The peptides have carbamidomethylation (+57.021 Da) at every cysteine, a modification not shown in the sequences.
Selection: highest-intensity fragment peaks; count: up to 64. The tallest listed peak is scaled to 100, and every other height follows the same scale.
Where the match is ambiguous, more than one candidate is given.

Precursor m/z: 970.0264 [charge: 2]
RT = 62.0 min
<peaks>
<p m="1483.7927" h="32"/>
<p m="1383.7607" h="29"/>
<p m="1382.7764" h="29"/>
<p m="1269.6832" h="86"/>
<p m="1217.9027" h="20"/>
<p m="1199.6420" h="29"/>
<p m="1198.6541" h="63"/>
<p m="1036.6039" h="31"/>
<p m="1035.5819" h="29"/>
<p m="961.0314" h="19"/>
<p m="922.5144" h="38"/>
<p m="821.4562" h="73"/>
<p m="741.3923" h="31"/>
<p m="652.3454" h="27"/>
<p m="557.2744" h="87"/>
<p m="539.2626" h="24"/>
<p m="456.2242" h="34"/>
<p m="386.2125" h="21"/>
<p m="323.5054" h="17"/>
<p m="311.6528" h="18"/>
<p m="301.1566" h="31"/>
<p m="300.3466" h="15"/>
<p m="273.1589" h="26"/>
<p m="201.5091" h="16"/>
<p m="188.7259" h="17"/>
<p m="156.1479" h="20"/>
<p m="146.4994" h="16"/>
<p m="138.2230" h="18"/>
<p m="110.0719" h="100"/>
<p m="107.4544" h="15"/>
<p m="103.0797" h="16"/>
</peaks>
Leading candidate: [Acetyl]-IYHTIAYLTPLPQPNR (85%) / something unlisted (15%)
Mods: acetylation on the N-terminus
Elemental formula: C91H139N23O24
Calculated monoisotopic mass: 1938.0363 Da
Mass error: +1.0 ppm
Explained intensity: 67%
Observed mass: 1938.038 Da
Order taken from the database: I1-H3, P10-Q13, P14-R16
Annotated peaks:
| m/z | ion |
|---|---|
| 386.2125 | y_3 |
| 821.4562 | y_7 |
| 922.5144 | y_8 |
| 1035.5819 | y_9 |
| 1198.6541 | y_10 |
| 1269.6832 | y_11 |
| 1382.7764 | y_12 |
| 456.2242 | b_3 |
| 557.2744 | b_4 |
| 741.3923 | b_6 |
| 301.1566 | b_2-H2O |
| 539.2626 | b_4-H2O |
| 652.3454 | b_5-H2O |
| 961.0314 | p-H2O++ |
| 110.0719 | imm H |

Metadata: This sample is of Homo sapiens origin. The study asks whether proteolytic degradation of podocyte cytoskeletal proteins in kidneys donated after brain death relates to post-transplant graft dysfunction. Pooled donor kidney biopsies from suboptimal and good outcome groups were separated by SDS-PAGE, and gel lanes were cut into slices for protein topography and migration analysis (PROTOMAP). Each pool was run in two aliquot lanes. Recorded for this sample: run type: fraction series; material: kidney cortex biopsy, pooled; fraction: gel slice 22. The proteins had been digested by trypsin. For these measurements the instrument was Q Exactive HF.